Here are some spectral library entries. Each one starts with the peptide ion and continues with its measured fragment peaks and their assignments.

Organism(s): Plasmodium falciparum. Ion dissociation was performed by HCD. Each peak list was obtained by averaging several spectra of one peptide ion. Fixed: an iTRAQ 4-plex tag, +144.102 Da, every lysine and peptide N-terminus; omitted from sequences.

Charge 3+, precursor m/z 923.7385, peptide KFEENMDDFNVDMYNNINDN
<pre>
	110.072: 104
	129.103: 66
	133.061: 181 y1
	136.076: 618 imm(Y)
	145.109: 112 intact tag
	183.113: 62
	183.149: 83
	184.072: 155
	185.056: 108
	186.124: 65 internal-NV-CO
	200.140: 132 internal-NI-CO
	201.124: 82
	202.083: 139
	212.068: 158
	213.051: 97
	214.119: 85 internal-NV
	216.098: 97 internal-EN-CO
	228.135: 150 internal-NI
	229.094: 215 internal-NN
	230.078: 379 y2-H2O
	231.062: 144 y2-NH3
	244.093: 103 internal-EN
	247.075: 66 internal-MD
	248.088: 136 y2
	258.073: 79
	262.119: 86 internal-FN
	267.117: 59
	278.114: 131 internal-YN
	291.216: 286
	325.152: 64
	327.094: 61
	329.147: 78 internal-NVD
	342.178: 92 internal-NNI
	343.161: 65 internal-IND
	344.121: 64 y3-H2O
	345.105: 102 y3-NH3
	347.213: 86 b3^2
	362.132: 120 y3
	375.131: 78 internal-ENM
	392.157: 76 internal-YNN
	404.301: 67
	405.259: 68
	411.735: 88 b4^2
	468.757: 320 b5^2
	534.276: 98 b6^2
	591.792: 334 b7^2
	640.299: 142 b8-H2O^2
	648.302: 83
	648.803: 100
	649.305: 999 b8^2
	693.420: 117 b3
	708.842: 87
	722.840: 183 b9^2
	770.854: 68 b10-H2O^2
	771.351: 123 b10-NH3^2
	779.361: 60
	779.862: 417 b10^2
	822.463: 105 b4
	829.396: 122 b11^2
	878.399: 133 b12-NH3^2
	886.909: 321 b12^2
	936.507: 167 b5
	1182.573: 94 b7
	1297.602: 155 b8
</pre>
ID confidence: 99%

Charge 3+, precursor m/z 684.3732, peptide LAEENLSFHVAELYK
<pre>
	110.071: 419 imm(H)
	129.065: 64
	136.076: 141 imm(Y)
	145.109: 237 intact tag
	163.119: 104
	164.117: 89
	175.118: 59
	235.118: 72
	237.134: 68 internal-HV
	246.193: 87
	258.193: 89 b1
	274.187: 65 y1-NH3
	285.134: 62 internal-FH
	290.160: 66
	291.215: 973 y1
	304.703: 76
	318.700: 140
	347.211: 237
	358.219: 77
	388.267: 476
	390.283: 243
	402.245: 67
	404.299: 99
	407.773: 322
	419.309: 123
	427.279: 125
	438.264: 275
	447.269: 84
	454.278: 653 y2
	458.274: 170 b3
	464.314: 87
	471.303: 94
	494.806: 59
	499.338: 276
	502.287: 132 y7^2
	567.362: 474 y3
	568.329: 116
	573.290: 108
	579.306: 304
	587.316: 255 b4
	593.304: 513 b9^2
	608.399: 60
	628.840: 105
	632.853: 195
	636.392: 118
	642.840: 121 b10^2
	653.424: 214
	662.320: 167
	678.394: 80 y4-H2O
	678.700: 72 precursor-NH3^3
	679.398: 98
	693.412: 119
	696.405: 322 y4
	701.358: 460 b5
	720.356: 70
	767.441: 999 y5
	814.442: 332 b6
	814.538: 404
	866.512: 325 y6
	879.456: 71
	883.460: 344 b7-H2O
	901.473: 205 b7
	954.505: 62
	1030.534: 243 b8-H2O
</pre>
ID confidence: 99%

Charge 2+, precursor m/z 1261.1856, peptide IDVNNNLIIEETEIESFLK
<pre>
	110.071: 143
	136.075: 195
	145.108: 304 intact tag
	145.113: 172
	173.521: 340
	175.108: 287
	175.119: 120
	184.073: 155
	229.118: 94
	230.197: 110 a1
	243.134: 149 internal-IE
	246.145: 194
	258.194: 199 b1
	291.215: 771 y1
	373.221: 999 b2
	404.299: 489 y2
	472.289: 560 b3
	551.368: 208 y3
	586.333: 441 b4
	638.401: 445 y4
	700.375: 333 b5
	750.911: 199
	767.441: 303 y5
	786.428: 330 a6
	814.419: 735 b6
	880.530: 145 y6
	899.510: 198 a7
	910.474: 161 b7-NH3
	927.502: 838 b7
	1040.585: 438 b8
	1081.857: 98
	1110.621: 157 y8
	1143.946: 123
	1144.286: 306
	1144.618: 251
	1153.678: 138 b9
	1240.670: 106
	1253.171: 183
	1368.702: 172 y10
	1481.783: 211 y11
</pre>
ID confidence: 99%